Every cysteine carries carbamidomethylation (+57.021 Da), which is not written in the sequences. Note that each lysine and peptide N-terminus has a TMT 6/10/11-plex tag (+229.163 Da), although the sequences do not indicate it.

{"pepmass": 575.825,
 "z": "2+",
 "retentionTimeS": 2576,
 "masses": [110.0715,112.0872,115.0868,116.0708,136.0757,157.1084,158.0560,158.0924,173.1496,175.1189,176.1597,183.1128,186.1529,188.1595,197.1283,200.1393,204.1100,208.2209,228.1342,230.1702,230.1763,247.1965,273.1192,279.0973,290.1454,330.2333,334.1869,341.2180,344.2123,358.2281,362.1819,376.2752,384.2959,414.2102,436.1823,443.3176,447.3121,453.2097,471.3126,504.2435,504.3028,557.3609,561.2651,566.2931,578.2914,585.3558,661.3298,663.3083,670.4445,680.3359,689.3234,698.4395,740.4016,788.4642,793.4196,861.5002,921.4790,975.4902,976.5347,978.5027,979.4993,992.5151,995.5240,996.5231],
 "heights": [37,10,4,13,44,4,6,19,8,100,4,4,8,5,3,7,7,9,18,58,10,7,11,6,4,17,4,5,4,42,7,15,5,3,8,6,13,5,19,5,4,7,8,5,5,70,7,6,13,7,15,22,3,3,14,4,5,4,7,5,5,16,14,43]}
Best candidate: QLNLYDR
Assignment confidence: tentative, 50%
Could also be: QINIYDR [tentative, 50%]
The I/L forms fit the peaks equally well.
Measured neutral mass: 1149.635 Da
Fragment assignments for the leading candidate:
ion	m/z
y1	175.12
y2	290.15
y3	453.21
y4	566.29
y5	680.34
y6	793.42
b1	358.23
b2	471.31
b3	585.36
b4	698.44
b5	861.50
b6	976.53
y1-H2O	157.11
y1-NH3	158.09
y2-NH3	273.12
y3-NH3	436.18
y5-NH3	663.31
a1	330.23
a2	443.32
a3	557.36
a4	670.44
int. LN-CO	200.14
int. LN	228.13
int. YD	279.10
int. LNL	341.22
imm R-NH3	112.09
imm Y	136.08
intact tag	230.17

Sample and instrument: Source organism: Homo sapiens. enzyme=trypsin. Precursors were fragmented using HCD; instrument: Q Exactive HF.